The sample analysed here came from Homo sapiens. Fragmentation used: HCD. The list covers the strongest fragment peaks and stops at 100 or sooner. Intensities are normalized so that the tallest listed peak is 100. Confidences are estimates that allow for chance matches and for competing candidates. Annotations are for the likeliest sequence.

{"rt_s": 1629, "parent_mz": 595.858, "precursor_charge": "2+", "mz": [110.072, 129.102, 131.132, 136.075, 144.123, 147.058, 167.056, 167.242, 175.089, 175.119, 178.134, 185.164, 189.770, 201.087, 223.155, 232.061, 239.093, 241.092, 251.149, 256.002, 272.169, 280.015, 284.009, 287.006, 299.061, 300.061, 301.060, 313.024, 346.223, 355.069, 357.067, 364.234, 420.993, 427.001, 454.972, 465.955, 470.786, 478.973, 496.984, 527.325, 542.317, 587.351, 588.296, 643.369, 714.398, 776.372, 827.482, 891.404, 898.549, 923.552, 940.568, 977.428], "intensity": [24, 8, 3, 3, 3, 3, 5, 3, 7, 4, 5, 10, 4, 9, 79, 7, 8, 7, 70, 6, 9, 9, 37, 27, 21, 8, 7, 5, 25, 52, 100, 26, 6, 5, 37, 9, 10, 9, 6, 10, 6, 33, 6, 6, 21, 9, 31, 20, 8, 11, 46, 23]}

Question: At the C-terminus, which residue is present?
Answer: Arginine (R)

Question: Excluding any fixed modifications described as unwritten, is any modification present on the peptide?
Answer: No, nothing to report.

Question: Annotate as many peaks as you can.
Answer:
- 175.119: y1
- 272.169: y2
- 542.317: y5
- 643.369: y6
- 714.398: y7
- 827.482: y8
- 940.568: y9
- 470.786: y9++
- 527.325: y10++
- 251.149: b2
- 364.234: b3
- 346.223: b3-H2O
- 223.155: a2
- 587.351: prec-NH3++
- 110.072: imm H

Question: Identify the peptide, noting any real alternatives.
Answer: HIIIATGGRPR
Probability correct: 99%
Close rivals: none

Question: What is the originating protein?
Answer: Thioredoxin reductase 2, mitochondrial (TXNRD2, Q9NNW7), residues 183 to 193.

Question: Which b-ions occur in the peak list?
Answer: b2 and b3.

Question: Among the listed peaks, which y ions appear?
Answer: y1, y2, y5, y6, y7, y8, y9 and y10.

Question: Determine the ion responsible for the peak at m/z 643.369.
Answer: The ion at m/z 643.369 is y6, corresponding to the last 6 residues (TGGRPR), charge 1+.